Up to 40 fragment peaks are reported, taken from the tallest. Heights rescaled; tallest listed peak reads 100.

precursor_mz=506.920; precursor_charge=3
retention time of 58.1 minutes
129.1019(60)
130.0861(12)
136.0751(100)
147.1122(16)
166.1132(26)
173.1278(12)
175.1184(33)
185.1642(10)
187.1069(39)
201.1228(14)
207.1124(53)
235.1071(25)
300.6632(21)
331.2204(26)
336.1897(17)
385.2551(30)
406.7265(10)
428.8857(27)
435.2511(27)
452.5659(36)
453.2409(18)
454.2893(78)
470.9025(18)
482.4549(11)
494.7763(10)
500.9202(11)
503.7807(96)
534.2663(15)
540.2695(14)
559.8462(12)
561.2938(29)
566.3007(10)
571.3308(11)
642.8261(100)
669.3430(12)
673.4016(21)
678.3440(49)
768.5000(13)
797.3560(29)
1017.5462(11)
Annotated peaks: y1 175.12, y2 331.22, y2²⁺ 166.11, y5²⁺ 300.66, y8²⁺ 435.25, y9²⁺ 503.78, y10²⁺ 561.29, y11²⁺ 642.83, y11³⁺ 428.89, y12²⁺ 678.34, y12³⁺ 452.57, b2 235.11, y9-H2O²⁺ 494.78, y12-H2O²⁺ 669.34, a2 207.11, parent-H2O³⁺ 500.92, immonium Y 136.08
Sequence: YAYDHGLVPGDRR, 99%
Mods: none
Elemental formula: C67H99N21O20
Monoisotopic mass: 1517.7375 Da
Share of listed intensity explained: 59%
Bonds covered: 8 of 12
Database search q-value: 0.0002
From protein: Diaminopimelate epimerase (dapF, C0CXE3)
Position in protein: 87-99
Taxon: [Clostridium] asparagiforme

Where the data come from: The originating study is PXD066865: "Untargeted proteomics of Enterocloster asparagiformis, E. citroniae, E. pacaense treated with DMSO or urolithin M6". Conditions of this sample: material: cell lysate; treatment: vehicle (DMSO); time: 4 h. Proteolysis was carried out with trypsin. Data were collected on Orbitrap Fusion.